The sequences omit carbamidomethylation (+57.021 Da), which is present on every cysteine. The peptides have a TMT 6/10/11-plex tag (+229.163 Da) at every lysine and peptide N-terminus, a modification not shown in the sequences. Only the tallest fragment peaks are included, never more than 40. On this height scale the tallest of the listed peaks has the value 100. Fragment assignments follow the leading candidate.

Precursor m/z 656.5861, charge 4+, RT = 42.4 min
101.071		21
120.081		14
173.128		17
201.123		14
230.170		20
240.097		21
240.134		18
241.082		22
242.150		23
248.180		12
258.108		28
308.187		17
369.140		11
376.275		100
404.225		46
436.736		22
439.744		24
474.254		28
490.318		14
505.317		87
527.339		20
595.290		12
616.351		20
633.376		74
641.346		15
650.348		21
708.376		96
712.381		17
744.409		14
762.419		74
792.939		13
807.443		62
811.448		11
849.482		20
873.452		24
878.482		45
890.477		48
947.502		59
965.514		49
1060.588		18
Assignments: 120.081 immonium F, 230.170 tag ion, 376.275 y1, 490.318 y3, 527.339 b3, 650.348 y4
Match: SPLPEDETFTTAVCPVCGGK
Confidence: 0.60
Neutral mass: 2622.315 Da
Probable second peptide in the scan: YDSLVASLQEQEK [z=3] - 505.317 y2, 595.290 b3, 633.376 y3, 708.376 b4, 762.419 y4, 807.443 b5, 878.482 b6, 890.477 y5, 965.514 b7

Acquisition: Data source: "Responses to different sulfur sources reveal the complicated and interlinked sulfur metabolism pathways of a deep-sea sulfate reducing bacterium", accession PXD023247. The sample derives from Oceanidesulfovibrio marinus. Experimental condition: run type: fraction series; strain: CS1; material: cells. The enzyme used for digestion was trypsin. Tandem mass spectra were obtained on Q Exactive Plus by means of HCD fragmentation.